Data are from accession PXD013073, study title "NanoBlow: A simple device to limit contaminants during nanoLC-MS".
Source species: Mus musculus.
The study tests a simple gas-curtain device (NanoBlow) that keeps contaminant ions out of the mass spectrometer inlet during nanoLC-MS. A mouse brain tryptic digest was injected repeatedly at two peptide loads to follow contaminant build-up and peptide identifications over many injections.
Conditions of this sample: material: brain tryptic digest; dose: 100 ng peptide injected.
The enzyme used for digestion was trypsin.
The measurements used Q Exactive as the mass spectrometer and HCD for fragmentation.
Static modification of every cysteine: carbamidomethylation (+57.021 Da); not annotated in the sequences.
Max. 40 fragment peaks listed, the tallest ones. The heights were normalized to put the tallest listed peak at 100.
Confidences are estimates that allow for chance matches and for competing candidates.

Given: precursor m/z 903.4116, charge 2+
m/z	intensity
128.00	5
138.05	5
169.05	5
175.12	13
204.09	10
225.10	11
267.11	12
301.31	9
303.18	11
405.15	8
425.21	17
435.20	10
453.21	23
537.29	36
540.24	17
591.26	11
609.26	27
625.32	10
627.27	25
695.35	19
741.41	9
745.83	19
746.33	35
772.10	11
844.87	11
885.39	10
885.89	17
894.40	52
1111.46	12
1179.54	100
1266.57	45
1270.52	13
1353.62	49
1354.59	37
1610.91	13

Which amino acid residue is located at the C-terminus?
It is arginine (R).

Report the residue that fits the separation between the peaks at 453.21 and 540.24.
It works out to 87.03, which fits serine (S) (residue mass 87.03).

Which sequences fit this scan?
VSEHSSPEEEASPHQR
Conf.: 99%

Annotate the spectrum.
175.12 is y1, 225.10 is HS internal, 267.11 is EH internal, 303.18 is y2, 425.21 is a4, 435.20 is b4-H2O, 453.21 is b4, 537.29 is y4, 540.24 is b5, 609.26 is b6-H2O, 627.27 is b6, 695.35 is y6, 745.83 is y13++, 844.87 is y15-H2O++, 894.40 is p-H2O++, 1111.46 is b10, 1179.54 is y10, 1266.57 is y11, 1353.62 is y12

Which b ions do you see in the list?
b4, b5, b6 and b10.

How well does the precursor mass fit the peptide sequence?
The calculated value is m/z 903.4061, and the resulting error is +6.1 ppm.

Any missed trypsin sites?
No, none.

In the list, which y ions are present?
y1, y2, y4, y6, y10, y11, y12 and y13.